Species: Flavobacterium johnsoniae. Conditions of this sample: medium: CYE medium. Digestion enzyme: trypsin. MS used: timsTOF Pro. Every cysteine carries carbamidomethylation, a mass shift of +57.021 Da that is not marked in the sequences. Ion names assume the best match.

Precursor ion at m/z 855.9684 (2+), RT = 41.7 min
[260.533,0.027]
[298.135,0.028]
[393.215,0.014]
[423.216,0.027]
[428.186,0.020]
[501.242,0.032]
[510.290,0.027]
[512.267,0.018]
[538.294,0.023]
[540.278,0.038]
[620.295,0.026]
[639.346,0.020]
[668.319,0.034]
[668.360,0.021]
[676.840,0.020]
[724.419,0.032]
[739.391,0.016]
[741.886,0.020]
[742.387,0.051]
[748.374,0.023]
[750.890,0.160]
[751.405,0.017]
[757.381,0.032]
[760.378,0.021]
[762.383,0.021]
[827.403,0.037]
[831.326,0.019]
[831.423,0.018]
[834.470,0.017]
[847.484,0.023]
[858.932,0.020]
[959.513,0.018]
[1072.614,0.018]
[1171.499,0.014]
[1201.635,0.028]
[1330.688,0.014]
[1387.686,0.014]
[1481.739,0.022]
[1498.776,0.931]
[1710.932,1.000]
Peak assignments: 1710.932: prec, 1498.776: y13, 742.387: y6-H2O, 1201.635: y10, 510.290: b5, 1481.739: y13-NH3, 668.360: int PAEEIK, 760.378: y6, 639.346: b6, 831.423: y7, 959.513: y8, 1072.614: y9, 1330.688: y11
Peptide: VIPAEEIKAQEELNK
Certainty: near certain, 99%
Modifications: none
Calculated mass: 1709.9200 Da
Mass error: +1.3 ppm
Bond coverage: 7 of 14
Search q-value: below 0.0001
Protein's organism: Flavobacterium johnsoniae
Observed mass: 1709.922 Da
Order taken from the database: V1-I2, P3-A4, Q10-K15